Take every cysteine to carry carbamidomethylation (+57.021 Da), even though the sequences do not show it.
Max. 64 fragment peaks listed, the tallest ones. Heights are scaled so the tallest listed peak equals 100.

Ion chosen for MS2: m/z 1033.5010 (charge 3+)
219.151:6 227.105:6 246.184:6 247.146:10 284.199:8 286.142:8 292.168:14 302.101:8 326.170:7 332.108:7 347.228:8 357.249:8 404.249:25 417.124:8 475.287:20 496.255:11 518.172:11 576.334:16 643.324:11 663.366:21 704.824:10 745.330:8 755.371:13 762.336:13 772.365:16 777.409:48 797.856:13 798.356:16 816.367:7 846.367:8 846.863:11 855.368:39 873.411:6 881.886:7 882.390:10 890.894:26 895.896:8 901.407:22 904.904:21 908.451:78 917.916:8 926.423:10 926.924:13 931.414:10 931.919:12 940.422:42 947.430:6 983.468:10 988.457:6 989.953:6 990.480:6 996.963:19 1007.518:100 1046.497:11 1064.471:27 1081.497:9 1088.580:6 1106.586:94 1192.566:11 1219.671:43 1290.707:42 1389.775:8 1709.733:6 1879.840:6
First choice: KYGFFEEYKTDDADVAIVVMNSTAGTVK 99%
Calculated monoisotopic mass: 3097.4954 Da | Mass error: -4.6 ppm | Matched intensity: 81% | From protein: Pyruvate flavodoxin/ferredoxin oxidoreductase domain protein (Cthe_2392, A3DI15) | Location: 250-277 | Taxon: Acetivibrio thermocellus | Neutral mass: 3097.481 Da | Order not fixed by the main ion series: K1-Y2, G3-F4, T10-D11, V27-K28
Ions assigned:
246.184 y2
347.228 y3
404.249 y4
475.287 y5
576.334 y6
663.366 y7
777.409 y8
908.451 y9
1007.518 y10
1106.586 y11
1219.671 y12
1290.707 y13
1389.775 y14
292.168 b2
496.255 b4
643.324 b5
772.365 b6
901.407 b7
1064.471 b8
1192.566 b9
704.824 b11(2+)
762.336 b12(2+)
797.856 b13(2+)
1709.733 b14
855.368 b14(2+)
904.904 b15(2+)
1879.840 b16
940.422 b16(2+)
996.963 b17(2+)
1046.497 b18(2+)
1088.580 y11-18
846.367 b14-18(2+)
846.863 b14-17(2+)
895.896 b15-18(2+)
931.414 b16-18(2+)
988.457 b17-17(2+)
873.411 a7
332.108 int. TDD
417.124 int. DDAD
798.356 b13(2+)+i
931.919 b16-18(2+)+i

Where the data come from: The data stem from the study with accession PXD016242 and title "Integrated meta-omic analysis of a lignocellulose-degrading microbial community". Conditions of this sample: organism: SEM1b microbial consortium (Ruminiclostridium thermocellum, Coprothermobacter proteolyticus, Methanothermobacter thermautotrophicus and others); material: cells from culture; medium: spruce cellulose medium; time: 18 h. The protease here was trypsin. Acquisition details: instrument Q Exactive, fragmentation HCD.